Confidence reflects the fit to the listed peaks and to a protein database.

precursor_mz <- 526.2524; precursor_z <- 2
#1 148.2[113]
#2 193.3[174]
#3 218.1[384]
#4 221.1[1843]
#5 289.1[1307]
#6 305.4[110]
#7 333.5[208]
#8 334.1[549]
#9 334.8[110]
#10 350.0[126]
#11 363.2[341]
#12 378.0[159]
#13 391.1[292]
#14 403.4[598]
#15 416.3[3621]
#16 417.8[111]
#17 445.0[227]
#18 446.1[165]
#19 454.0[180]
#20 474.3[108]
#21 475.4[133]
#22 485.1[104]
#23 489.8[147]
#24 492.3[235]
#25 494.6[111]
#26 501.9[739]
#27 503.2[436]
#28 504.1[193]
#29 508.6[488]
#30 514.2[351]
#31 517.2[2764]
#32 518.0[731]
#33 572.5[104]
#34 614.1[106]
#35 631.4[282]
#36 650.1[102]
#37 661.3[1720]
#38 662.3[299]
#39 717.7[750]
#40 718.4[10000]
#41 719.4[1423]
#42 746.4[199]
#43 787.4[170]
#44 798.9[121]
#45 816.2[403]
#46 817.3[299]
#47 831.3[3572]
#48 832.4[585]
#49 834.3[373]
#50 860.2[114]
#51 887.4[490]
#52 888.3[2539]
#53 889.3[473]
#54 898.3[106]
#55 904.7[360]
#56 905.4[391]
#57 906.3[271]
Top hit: YGLGEENAAK - 99%
Modifications: none; Elemental formula: C45H70N12O17; Calculated monoisotopic mass: 1050.4982 Da; Matched intensity: 79%; Backbone bonds with an ion: 6 of 9; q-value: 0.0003; Precursor neutral mass: 1050.490 Da; Stretches of unproven order: Y1-G2, E5-N7
Peak assignments:
  218.1 y2
  289.1 y3
  661.3 y6
  718.4 y7
  831.3 y8
  416.3 y8^2
  221.1 b2
  334.1 b3
  391.1 b4
  834.3 b8
  905.4 b9
  514.2 y5-18
  631.4 b6-18
  887.4 b9-18
  363.2 a4
  492.3 a5
  888.3 y9 or b9-17
  517.2 precursor-18^2
  662.3 y6 13C
  719.4 y7 13C
  832.4 y8 13C
  906.3 b9 13C

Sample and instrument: Origin (species): Oryza sativa. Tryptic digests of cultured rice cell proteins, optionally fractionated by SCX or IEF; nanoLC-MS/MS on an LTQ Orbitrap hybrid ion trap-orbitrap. Experimental condition: material: undifferentiated cultured cells; extract: tryptic digest; fraction: IEF fraction 1. enzyme=trypsin. The mass spectrometer used for acquisition was LTQ Orbitrap. Fragment masses are of low resolution, good to about 0.5 m/z.